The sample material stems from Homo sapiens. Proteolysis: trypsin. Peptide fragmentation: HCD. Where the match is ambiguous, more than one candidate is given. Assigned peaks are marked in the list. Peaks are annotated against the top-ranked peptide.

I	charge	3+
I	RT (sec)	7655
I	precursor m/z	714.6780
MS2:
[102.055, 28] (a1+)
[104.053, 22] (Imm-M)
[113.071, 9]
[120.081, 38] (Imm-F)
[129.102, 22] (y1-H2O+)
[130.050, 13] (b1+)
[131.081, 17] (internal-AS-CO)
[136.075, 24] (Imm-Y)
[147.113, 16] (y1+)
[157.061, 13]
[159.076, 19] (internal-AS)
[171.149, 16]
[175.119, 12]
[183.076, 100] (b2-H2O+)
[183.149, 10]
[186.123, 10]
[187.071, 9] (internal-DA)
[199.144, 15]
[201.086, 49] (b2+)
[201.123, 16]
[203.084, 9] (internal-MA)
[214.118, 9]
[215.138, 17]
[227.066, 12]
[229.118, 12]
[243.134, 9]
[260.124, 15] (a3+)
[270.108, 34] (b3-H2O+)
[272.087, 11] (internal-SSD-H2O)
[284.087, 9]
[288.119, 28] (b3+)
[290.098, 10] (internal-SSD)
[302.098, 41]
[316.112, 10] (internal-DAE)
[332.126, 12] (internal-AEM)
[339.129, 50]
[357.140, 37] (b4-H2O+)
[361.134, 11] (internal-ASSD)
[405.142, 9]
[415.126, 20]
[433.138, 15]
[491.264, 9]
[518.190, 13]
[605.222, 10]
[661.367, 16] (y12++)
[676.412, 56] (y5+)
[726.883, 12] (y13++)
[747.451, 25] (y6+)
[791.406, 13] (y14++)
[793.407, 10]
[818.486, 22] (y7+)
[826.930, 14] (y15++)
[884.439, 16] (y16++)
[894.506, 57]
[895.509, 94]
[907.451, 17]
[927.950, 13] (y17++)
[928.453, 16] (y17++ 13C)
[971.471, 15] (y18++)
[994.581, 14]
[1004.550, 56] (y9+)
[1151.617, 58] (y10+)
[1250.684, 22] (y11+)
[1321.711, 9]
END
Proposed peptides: {"(+42.01)-SASSDAEMAVFGEAAPYLRK": 0.99}
Chemical formula: C93H144N24O32S; Theoretical neutral mass: 2141.0099 Da; Error: +1.0 ppm; Explained intensity: 62%; From protein: Myosin-8 (MYH8, P13535); Residues: 2-21; Order not shown by the fragments: G12-E13, P16-R19